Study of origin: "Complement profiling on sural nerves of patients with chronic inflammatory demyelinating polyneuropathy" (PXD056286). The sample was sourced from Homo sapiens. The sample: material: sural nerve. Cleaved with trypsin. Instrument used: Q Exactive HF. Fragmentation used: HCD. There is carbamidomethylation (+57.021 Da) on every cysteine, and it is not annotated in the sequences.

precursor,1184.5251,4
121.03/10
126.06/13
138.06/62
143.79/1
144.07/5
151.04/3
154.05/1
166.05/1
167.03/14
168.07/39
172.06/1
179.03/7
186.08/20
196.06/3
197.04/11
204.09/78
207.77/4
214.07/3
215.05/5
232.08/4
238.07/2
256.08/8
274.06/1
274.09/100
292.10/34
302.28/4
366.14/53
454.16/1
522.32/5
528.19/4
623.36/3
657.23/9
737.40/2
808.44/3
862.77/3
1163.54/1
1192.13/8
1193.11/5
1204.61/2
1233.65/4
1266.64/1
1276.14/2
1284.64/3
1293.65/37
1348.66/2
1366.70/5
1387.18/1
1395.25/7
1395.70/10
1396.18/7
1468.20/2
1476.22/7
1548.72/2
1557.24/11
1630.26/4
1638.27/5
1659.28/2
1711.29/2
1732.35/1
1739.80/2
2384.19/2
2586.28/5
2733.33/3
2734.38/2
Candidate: LGLSFNSISAVDN[+2350.8304]GSLANTPHLR with an M+1 precursor 90%
Modified residues: an N-glycan of composition HexNAc4Hex5Fuc1NeuAc2 on N13; Calculated mass: 4733.0595 Da; Matched intensity: 74%; Organism: Homo sapiens; Measured neutral mass: 4734.071 Da (M+1 peak); Residues whose order the peaks leave open: L1-D12, N13-L16, P20-R23
Assigned peaks:
* 522.32 = y4+
* 623.36 = y5+ +T
* 737.40 = y6+ +N
* 808.44 = y7+ +A
* 1204.61 = b12+
* 138.06 = HexNAc fragment
* 144.07 = HexNAc fragment
* 168.07 = HexNAc-2H2O
* 186.08 = HexNAc-H2O
* 204.09 = HexNAc
* 274.09 = NeuAc-H2O
* 292.10 = NeuAc
* 366.14 = HexHexNAc
* 528.19 = Hex2HexNAc
* 657.23 = HexHexNAcNeuAc
* 862.77 = Y1+++
* 1293.65 = Y1++
* 1476.22 = Y3++
* 1557.24 = Y4++
* 1638.27 = Y5++
* 2586.28 = Y1+